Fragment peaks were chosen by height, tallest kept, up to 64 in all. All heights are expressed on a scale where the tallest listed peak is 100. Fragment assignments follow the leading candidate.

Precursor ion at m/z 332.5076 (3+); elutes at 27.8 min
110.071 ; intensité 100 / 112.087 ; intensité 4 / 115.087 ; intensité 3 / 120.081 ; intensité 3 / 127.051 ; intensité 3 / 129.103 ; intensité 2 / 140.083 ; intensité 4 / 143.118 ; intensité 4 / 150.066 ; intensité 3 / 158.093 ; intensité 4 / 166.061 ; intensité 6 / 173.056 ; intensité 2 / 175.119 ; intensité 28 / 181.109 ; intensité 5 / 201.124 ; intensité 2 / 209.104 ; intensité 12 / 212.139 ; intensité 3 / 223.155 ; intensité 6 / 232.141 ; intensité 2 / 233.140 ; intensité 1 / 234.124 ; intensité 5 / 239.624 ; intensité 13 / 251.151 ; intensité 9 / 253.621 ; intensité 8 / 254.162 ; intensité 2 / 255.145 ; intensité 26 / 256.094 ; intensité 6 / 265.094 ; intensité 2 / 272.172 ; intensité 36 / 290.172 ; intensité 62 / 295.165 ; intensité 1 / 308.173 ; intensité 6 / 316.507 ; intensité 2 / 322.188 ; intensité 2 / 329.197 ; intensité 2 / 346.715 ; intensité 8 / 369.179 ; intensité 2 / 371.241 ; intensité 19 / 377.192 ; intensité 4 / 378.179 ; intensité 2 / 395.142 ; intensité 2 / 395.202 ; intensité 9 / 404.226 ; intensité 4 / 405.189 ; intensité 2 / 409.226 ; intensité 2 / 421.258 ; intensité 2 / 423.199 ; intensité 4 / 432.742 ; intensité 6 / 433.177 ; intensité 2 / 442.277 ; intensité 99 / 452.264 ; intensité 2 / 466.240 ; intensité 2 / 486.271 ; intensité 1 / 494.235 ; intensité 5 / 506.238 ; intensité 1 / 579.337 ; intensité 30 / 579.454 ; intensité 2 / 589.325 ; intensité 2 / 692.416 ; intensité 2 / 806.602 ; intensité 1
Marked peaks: 175.119 -> y1; 272.172 -> y2; 371.241 -> y3; 442.277 -> y4; 579.337 -> y5; 290.172 -> y5(2+); 692.416 -> y6; 346.715 -> y6(2+); 404.226 -> y7(2+); 432.742 -> y8(2+); 158.093 -> y1-NH3; 254.162 -> y2-H2O; 255.145 -> y2-NH3; 173.056 -> int. GD; 181.109 -> int. HA-CO; 209.104 -> int. HA; 223.155 -> int. LH-CO; 251.151 -> int. LH; 308.173 -> int. HAV; 322.188 -> int. LHA; 421.258 -> int. LHAV; 423.199 -> int. GDLH; 110.071 -> immonium H; 112.087 -> immonium R-NH3
Rank 1: MGDLHAVPR (very high, 99%)
Molecular formula: C42H70N14O12S | Theoretical neutral mass: 994.5018 Da | Precursor error: -0.9 ppm | Source protein: Dihydropyrimidinase like 3 (DPYSL3, A0A5F9DCV7) | Neutral mass: 994.501 Da | Order taken from the database: none

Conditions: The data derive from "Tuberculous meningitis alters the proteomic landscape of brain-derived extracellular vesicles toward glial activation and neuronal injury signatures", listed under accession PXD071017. The sample comes from Oryctolagus cuniculus. Sample details: material: brain-derived extracellular vesicles. The proteins underwent trypsin digestion. Spectra from Orbitrap Exploris 240.